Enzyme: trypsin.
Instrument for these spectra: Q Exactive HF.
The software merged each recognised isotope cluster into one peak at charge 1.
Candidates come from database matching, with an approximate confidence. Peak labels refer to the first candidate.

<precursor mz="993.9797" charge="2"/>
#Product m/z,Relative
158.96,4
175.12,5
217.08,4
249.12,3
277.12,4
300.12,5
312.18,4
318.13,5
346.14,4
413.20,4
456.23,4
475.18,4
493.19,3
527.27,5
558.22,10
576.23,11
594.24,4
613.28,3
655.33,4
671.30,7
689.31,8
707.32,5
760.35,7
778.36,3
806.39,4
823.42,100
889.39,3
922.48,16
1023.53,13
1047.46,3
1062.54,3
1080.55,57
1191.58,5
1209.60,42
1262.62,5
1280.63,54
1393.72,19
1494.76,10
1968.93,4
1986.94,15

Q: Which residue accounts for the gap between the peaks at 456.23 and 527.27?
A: With a residue mass of 71.04, alanine (A) matches the gap of 71.04.

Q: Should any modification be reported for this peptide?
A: None to report.

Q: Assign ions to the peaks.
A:
823.42  y8
1080.55  y11
1280.63  y13
1209.60  y12
1393.72  y14
922.48  y9
1986.94  prec
1023.53  y10
576.23  b5-18
1494.76  y15
689.31  b6-18
760.35  b7-18
318.13  int(SET)
175.12  y1
707.32  b6
300.12  int(SET-18)
1191.58  y12-18
1262.62  y13-18
527.27  y5
594.24  b5
806.39  y8-17
346.14  b3-18
456.23  y4
312.18  y2
277.12  b2
655.33  y6
217.08  int(SE)
475.18  b4-18
1047.46  b10-18
778.36  b7
889.39  b8-18
249.12  a2
493.19  b4
1062.54  y11-18

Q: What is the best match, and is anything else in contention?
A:
#1 EFSETLAEGTVPAQAGSHR 99%

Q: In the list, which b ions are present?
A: b2, b4, b5, b6 and b7.

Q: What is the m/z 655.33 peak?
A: What appears at m/z 655.33 is y6, namely the last 6 residues (QAGSHR), charge 1+.